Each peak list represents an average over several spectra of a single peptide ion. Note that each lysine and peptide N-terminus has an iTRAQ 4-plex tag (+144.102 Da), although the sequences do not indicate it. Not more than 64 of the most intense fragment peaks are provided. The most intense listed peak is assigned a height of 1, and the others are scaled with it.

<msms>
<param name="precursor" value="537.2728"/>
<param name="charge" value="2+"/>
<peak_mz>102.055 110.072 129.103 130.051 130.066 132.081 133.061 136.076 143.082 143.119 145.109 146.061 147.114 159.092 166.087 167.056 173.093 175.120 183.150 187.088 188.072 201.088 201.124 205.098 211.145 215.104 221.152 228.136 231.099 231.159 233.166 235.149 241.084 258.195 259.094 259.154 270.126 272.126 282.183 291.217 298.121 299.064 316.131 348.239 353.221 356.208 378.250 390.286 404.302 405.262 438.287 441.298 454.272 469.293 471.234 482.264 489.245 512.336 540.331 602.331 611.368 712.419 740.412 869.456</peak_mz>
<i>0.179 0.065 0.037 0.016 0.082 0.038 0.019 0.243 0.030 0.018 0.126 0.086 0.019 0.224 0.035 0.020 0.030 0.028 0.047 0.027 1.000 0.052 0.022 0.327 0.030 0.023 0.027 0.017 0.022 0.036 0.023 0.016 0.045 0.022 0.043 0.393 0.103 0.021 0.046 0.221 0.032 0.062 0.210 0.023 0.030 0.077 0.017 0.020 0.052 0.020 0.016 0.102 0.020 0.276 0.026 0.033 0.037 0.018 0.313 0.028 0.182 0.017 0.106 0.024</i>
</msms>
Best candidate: NPIAAEEW
Confidence in the match: confident
Molecular formula: C46[13C]3H72N11[15N]O15
Explained intensity: 55%
Bonds covered: 7 of 7
Species: Plasmodium falciparum
Identified fragments:
imm. E	102.06
internal AA	143.08
cleaved tag	145.11
imm. W	159.09
internal AE-CO	173.09
internal PI-CO	183.15
y1-H2O	187.09
internal AE	201.09
y1	205.10
internal PI	211.15
internal EE-CO	231.10
a1	231.16
internal EE-H2O	241.08
internal EE	259.09
b1	259.15
internal AAE	272.13
internal PIA	282.18
y2-H2O	316.13
internal PIAA	353.22
b2	356.21
a3	441.30
b3	469.29
internal PIAAE	482.26
a4	512.34
b4	540.33
b5	611.37
a6	712.42
b6	740.41
b7	869.46

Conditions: The sample was taken from Plasmodium falciparum. Fragmentation method: HCD.